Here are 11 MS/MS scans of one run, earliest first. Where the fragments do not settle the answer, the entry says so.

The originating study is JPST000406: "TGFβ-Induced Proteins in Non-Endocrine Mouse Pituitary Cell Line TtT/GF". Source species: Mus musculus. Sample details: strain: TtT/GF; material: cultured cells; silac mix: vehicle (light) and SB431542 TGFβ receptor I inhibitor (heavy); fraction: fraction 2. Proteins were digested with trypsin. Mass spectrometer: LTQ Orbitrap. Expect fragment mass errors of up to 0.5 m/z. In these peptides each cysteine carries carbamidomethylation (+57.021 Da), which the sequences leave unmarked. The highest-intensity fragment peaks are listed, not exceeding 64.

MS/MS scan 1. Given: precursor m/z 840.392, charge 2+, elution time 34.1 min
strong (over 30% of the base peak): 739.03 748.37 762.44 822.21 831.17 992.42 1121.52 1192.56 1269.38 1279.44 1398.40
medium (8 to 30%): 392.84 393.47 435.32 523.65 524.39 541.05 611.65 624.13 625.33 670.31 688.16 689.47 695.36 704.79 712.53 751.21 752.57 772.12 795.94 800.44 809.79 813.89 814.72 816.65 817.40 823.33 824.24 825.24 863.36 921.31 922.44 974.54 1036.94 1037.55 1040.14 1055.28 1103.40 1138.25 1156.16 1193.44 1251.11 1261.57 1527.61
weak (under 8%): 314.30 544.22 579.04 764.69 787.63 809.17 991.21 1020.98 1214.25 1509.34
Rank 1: SPSESAEETHTLEEK[+6.0201]
Posterior probability: 99%
Chemical formula: C62[13C]6H108N18O31
Calculated monoisotopic mass: 1678.7629 Da
Cleavages seen: 13 of 14
From protein: Ran-binding protein 3 (Ranbp3, Q9CT10)
Order taken from the database: S1-P2
Peak annotations: 524.39 is y4, 541.05 is b6-H2O, 579.04 is b11++, 625.33 is y5, 670.31 is b7-H2O, 688.16 is b7, 704.79 is y12++, 748.37 is y13++, 762.44 is y6, 831.17 is precursor-H2O++, 863.36 is y7, 992.42 is y8, 1055.28 is b10, 1103.40 is y9-H2O, 1121.52 is y9, 1138.25 is b11-H2O, 1192.56 is y10, 1193.44 is y10 iso1, 1261.57 is y11-H2O, 1269.38 is b12, 1279.44 is y11, 1398.40 is b13, 1509.34 is b14-H2O, 1527.61 is b14

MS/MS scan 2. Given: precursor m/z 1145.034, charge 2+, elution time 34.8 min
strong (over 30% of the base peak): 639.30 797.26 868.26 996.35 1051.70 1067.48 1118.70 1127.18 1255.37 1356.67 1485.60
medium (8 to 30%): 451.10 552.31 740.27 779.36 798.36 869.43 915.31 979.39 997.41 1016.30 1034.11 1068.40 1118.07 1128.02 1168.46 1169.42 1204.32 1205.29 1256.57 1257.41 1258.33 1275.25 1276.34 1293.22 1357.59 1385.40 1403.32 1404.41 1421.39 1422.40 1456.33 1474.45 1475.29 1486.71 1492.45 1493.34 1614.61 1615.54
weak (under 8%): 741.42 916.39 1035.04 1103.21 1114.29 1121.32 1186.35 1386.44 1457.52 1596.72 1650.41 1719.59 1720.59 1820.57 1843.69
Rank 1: GETSATQEETSTAQAGTSTAQAR[+6.0201]
Posterior probability: 99%
Chemical formula: C82[13C]6H147N29O42
Calculated monoisotopic mass: 2288.0460 Da
Cleavages seen: 15 of 22
Order taken from the database: G1-E2, T3-A5, T6-Q7, A20-R23
Peak annotations: 451.10 is y4, 552.31 is y5, 639.30 is y6, 740.27 is y7, 741.42 is y7 iso1, 797.26 is y8, 798.36 is y8 iso1, 868.26 is y9, 869.43 is y9 iso1, 915.31 is b9-H2O, 916.39 is b9-H2O iso1, 979.39 is y10-NH3, 996.35 is y10, 997.41 is y10 iso1, 1016.30 is b10-H2O, 1051.70 is y21++, 1067.48 is y11, 1068.40 is y11 iso1, 1103.21 is b11-H2O, 1121.32 is b11, 1168.46 is y12, 1169.42 is y12 iso1, 1204.32 is b12-H2O, 1255.37 is y13, 1256.57 is y13 iso1, 1356.67 is y14, 1357.59 is y14 iso1, 1421.39 is b14, 1422.40 is b14 iso1, 1474.45 is b15-H2O, 1475.29 is b15-H2O iso1, 1485.60 is y15, 1486.71 is y15 iso1, 1492.45 is b15, 1493.34 is b15 iso1, 1596.72 is y16-H2O, 1614.61 is y16, 1615.54 is y16 iso1, 1650.41 is b17, 1719.59 is b18-H2O, 1820.57 is b19-H2O, 1843.69 is y18

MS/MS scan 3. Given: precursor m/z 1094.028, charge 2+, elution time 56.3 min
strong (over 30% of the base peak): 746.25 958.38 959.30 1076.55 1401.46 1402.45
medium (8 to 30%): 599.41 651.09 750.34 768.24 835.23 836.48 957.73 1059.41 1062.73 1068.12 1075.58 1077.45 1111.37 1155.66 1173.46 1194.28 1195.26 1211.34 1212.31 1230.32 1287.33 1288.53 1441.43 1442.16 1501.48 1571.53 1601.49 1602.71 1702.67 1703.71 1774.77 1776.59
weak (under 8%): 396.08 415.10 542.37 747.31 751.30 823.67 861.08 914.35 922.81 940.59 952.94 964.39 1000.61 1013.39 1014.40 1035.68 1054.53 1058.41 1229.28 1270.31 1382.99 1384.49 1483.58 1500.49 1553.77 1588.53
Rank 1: IGGDAATTVNNNTPDFGFGGQK[+6.0201]
Posterior probability: 99%
Chemical formula: C87[13C]6H141N27O34
Calculated monoisotopic mass: 2186.0336 Da
Cleavages seen: 10 of 21
From protein: Far upstream element-binding protein 2 (Khsrp, Q3U0V1)
Order taken from the database: I1-D4, P14-D15, F18-K22
Peak annotations: 396.08 is b5-H2O, 542.37 is y5, 599.41 is y6, 746.25 is y7, 747.31 is y7 iso1, 768.24 is b9-H2O, 922.81 is y18++, 958.38 is y9, 959.30 is y9 iso1, 1014.40 is b11, 1059.41 is y10, 1111.37 is b12-NH3, 1173.46 is y11, 1384.49 is y13-NH3, 1401.46 is y13, 1402.45 is y13 iso1, 1441.43 is b15, 1483.58 is y14-NH3, 1500.49 is y14, 1571.53 is b16-NH3, 1588.53 is b16, 1702.67 is y16, 1703.71 is y16 iso1, 1774.77 is b18-H2O

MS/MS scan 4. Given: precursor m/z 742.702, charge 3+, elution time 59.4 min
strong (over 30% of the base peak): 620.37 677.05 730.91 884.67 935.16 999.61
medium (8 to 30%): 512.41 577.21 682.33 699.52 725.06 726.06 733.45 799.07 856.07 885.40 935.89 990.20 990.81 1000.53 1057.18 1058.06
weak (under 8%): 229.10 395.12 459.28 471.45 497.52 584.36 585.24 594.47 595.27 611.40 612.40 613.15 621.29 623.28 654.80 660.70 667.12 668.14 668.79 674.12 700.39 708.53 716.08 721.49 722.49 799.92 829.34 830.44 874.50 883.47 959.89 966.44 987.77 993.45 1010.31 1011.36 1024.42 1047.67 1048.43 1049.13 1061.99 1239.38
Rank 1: LDETGNLMISEGHFASETIR[+6.0201]
Posterior probability: 99%
Chemical formula: C88[13C]6H150N26O34S
Calculated monoisotopic mass: 2225.0730 Da
Cleavages seen: 13 of 19
From protein: Spectrin alpha chain, non-erythrocytic 1 (Sptan1, P16546)
Order taken from the database: L7-M8, A15-R20
Peak annotations: 229.10 is b2, 459.28 is b4, 512.41 is y9++, 577.21 is y10++, 620.37 is y11++, 677.05 is y12++, 682.33 is y6, 699.52 is b13++, 733.45 is y13-H2O++, 799.07 is y14++, 829.34 is y7, 856.07 is y15++, 874.50 is b8, 884.67 is y16++, 935.16 is y17++, 966.44 is y8, 990.81 is y18-H2O++ or y18-NH3++, 999.61 is y18++, 1057.18 is y19++

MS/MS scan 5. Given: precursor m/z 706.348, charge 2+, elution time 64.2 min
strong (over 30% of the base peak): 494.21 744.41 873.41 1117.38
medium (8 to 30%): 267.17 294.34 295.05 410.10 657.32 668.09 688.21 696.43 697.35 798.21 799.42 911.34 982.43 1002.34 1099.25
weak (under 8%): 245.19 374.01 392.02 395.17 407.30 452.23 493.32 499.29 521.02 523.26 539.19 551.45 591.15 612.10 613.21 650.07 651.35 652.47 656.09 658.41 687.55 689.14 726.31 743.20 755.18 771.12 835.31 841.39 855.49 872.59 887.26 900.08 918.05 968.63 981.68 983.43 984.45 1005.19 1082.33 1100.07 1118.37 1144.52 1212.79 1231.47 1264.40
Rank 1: FFDEESYSLLR[+6.0201]
Posterior probability: 99%
Chemical formula: C59[13C]6H92N14O21
Calculated monoisotopic mass: 1410.6763 Da
Cleavages seen: 10 of 10
From protein: Translocon-associated protein subunit delta (Ssr4, Q62186)
Order taken from the database: none
Peak annotations: 267.17 is a2, 294.34 is y2, 295.05 is b2, 392.02 is b3-H2O, 407.30 is y3, 410.10 is b3, 494.21 is y4, 521.02 is b4-H2O, 539.19 is b4, 650.07 is b5-H2O, 657.32 is y5, 658.41 is y5 iso1, 668.09 is b5, 726.31 is y6-H2O, 744.41 is y6, 755.18 is b6, 855.49 is y7-H2O, 873.41 is y7, 1002.34 is y8, 1005.19 is b8, 1117.38 is y9, 1231.47 is b10, 1264.40 is y10

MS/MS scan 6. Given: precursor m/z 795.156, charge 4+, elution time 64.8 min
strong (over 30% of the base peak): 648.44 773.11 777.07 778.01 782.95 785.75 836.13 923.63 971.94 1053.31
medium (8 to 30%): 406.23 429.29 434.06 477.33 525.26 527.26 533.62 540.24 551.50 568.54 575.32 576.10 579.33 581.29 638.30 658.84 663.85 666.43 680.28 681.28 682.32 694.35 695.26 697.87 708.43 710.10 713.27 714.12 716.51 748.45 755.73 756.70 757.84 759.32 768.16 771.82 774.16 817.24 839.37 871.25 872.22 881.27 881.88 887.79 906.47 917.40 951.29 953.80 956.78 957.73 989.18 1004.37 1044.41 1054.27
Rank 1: unidentified

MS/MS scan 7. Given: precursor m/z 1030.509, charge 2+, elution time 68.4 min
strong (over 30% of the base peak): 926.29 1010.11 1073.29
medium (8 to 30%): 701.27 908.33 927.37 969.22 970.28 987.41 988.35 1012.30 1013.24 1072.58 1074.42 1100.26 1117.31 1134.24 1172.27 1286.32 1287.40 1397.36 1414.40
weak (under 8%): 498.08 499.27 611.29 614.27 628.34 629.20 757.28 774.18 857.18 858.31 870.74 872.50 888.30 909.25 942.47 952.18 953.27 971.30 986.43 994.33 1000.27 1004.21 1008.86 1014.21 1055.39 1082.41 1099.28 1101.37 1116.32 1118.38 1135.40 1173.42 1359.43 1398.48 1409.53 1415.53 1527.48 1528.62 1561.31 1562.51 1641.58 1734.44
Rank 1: IGNFTIQNVFPQSDGDSSK[+6.0201]
Posterior probability: 99%
Chemical formula: C83[13C]6H136N24O32
Calculated monoisotopic mass: 2058.9954 Da
Cleavages seen: 8 of 18
From protein: Heat shock 70 kDa protein 4L (Hspa4l, P48722)
Order taken from the database: I1-T5, P11-Q12, D14-K19
Peak annotations: 614.27 is y6, 628.34 is b6-H2O, 629.20 is b6-NH3, 701.27 is y7, 757.28 is b7-NH3, 774.18 is b7, 888.30 is b8, 908.33 is y9-H2O, 926.29 is y9, 927.37 is y9 iso1, 969.22 is b9-H2O, 970.28 is b9-NH3, 971.30 is b9-NH3 iso1, 987.41 is b9, 988.35 is b9 iso1, 1055.39 is y10-H2O, 1073.29 is y10, 1074.42 is y10 iso1, 1116.32 is b10-H2O, 1117.31 is b10-NH3, 1118.38 is b10-NH3 iso1, 1134.24 is b10, 1135.40 is b10 iso1, 1172.27 is y11, 1173.42 is y11 iso1, 1286.32 is y12, 1287.40 is y12 iso1, 1359.43 is b12, 1397.36 is y13-NH3, 1398.48 is y13-NH3 iso1, 1414.40 is y13, 1415.53 is y13 iso1, 1527.48 is y14, 1528.62 is y14 iso1

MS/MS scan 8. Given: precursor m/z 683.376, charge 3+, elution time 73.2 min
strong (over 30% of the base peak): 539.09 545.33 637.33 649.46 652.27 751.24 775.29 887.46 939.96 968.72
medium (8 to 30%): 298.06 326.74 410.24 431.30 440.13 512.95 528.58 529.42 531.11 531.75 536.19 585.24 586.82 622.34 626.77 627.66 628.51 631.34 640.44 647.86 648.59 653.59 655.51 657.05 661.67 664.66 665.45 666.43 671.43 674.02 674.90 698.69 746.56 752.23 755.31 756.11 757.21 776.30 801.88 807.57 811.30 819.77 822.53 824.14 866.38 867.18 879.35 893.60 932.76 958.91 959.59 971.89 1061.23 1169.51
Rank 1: K[+6.0201]LDPDSIPSPIQVIENDR[+6.0201]
Posterior probability: 90%
Chemical formula: C76[13C]12H146N24O31
Calculated monoisotopic mass: 2047.0988 Da
Cleavages seen: 8 of 17
From protein: SEC24 homolog D, COPII coat complex component (Sec24d, Q6NXL1)
Order taken from the database: K1-I7, P8-S9, N16-R18
Peak annotations: 326.74 is y5++, 440.13 is y7++, 528.58 is b10++, 539.09 is y4, 545.33 is y9++, 585.24 is b11++, 637.33 is y11++, 649.46 is b12++, 652.27 is y5, 698.69 is b13++, 751.24 is y6, 752.23 is y6 iso1, 755.31 is b14++, 775.29 is b7, 776.30 is b7 iso1, 819.77 is b15++, 879.35 is y7, 1169.51 is b11

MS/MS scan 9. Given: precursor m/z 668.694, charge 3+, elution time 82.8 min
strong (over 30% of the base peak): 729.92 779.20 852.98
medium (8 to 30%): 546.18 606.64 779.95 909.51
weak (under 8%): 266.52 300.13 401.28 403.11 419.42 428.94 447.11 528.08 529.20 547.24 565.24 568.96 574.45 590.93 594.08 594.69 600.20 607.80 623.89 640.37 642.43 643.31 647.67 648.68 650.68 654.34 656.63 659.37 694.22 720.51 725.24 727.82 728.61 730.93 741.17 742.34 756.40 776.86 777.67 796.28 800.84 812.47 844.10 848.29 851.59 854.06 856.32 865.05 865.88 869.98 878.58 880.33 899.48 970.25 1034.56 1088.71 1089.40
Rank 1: ADIFVDPVLHTACALDIK[+6.0201]
Posterior probability: 99%
Chemical formula: C84[13C]6H144N22O27S
Calculated monoisotopic mass: 2003.0493 Da
Cleavages seen: 7 of 17
From protein: Golgi apparatus protein 1 (Glg1, Q61543)
Order taken from the database: A1-D2, D6-A12, A14-D16, I17-K18
Peak annotations: 300.13 is b3, 447.11 is b4, 546.18 is b5, 547.24 is b5 iso1, 606.64 is y16+++, 640.37 is b12++, 720.51 is b13++, 725.24 is y6, 729.92 is y13++, 779.20 is y14++, 852.98 is y15++, 869.98 is b16++, 909.51 is y16++

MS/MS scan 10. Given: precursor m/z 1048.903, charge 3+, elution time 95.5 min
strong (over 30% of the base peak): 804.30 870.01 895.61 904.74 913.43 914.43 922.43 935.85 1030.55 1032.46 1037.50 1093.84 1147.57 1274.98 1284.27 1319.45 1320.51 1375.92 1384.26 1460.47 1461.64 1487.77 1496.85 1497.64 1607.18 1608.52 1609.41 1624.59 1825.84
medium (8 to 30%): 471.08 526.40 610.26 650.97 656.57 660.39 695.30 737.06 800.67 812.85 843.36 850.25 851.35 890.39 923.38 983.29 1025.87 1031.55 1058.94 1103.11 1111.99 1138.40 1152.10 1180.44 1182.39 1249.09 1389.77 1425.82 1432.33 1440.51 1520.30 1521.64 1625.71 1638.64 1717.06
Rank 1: LLIPER[+6.0201]DPLEEIAENSPQTAANSAAELLK[+6.0201]
Posterior probability: 90%
Chemical formula: C124[13C]12H226N36O48
Calculated monoisotopic mass: 3143.6753 Da
Cleavages seen: 13 of 28
From protein: Tensin-3 (Tns3, Q5SSZ5)
Order taken from the database: P4-D7, L9-E10, I12-E14, P17-Q18, T19-A20, N22-L27
Peak annotations: 471.08 is b8++, 656.57 is b11++, 660.39 is y13++, 695.30 is y14-NH3++ or y14-H2O++, 812.85 is b14++, 843.36 is b7, 851.35 is y8, 870.01 is b15++, 913.43 is b16++, 922.43 is y9, 923.38 is y9 iso1, 935.85 is y26+++, 1025.87 is b18++, 1103.11 is y21++ or b20-H2O++, 1111.99 is b20++, 1147.57 is b21++, 1182.39 is b10, 1319.45 is y13 or b25++, 1440.51 is b27++, 1487.77 is b28-H2O++, 1496.85 is b28++, 1825.84 is b16

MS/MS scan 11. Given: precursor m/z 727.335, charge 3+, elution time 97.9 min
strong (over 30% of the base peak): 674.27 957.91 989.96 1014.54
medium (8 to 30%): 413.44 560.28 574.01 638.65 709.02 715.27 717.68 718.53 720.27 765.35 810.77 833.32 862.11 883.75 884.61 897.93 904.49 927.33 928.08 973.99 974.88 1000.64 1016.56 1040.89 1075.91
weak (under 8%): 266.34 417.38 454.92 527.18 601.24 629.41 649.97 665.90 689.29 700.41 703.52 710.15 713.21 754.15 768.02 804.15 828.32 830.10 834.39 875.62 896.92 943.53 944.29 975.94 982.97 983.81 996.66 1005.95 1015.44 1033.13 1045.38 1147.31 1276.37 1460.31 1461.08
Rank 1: MTPGCEAEAEAEALCFFIK[+6.0201]
Posterior probability: 99%
Chemical formula: C88[13C]6H144N22O31S3
Calculated monoisotopic mass: 2178.9731 Da
Cleavages seen: 10 of 18
From protein: Fatty acid synthase (Fasn, P19096)
Order taken from the database: M1-T2, P3-A7, E8-A11
Peak annotations: 266.34 is y2, 413.44 is y3, 417.38 is y6++, 560.28 is y4, 574.01 is b11++, 638.65 is b12++, 674.27 is b13++, 717.68 is y12++, 720.27 is y5, 810.77 is b15++, 833.32 is y6, 834.39 is y6 iso1, 884.61 is b16++, 904.49 is y7, 957.91 is b17++, 974.88 is y17++, 1014.54 is b18++, 1147.31 is b11, 1276.37 is b12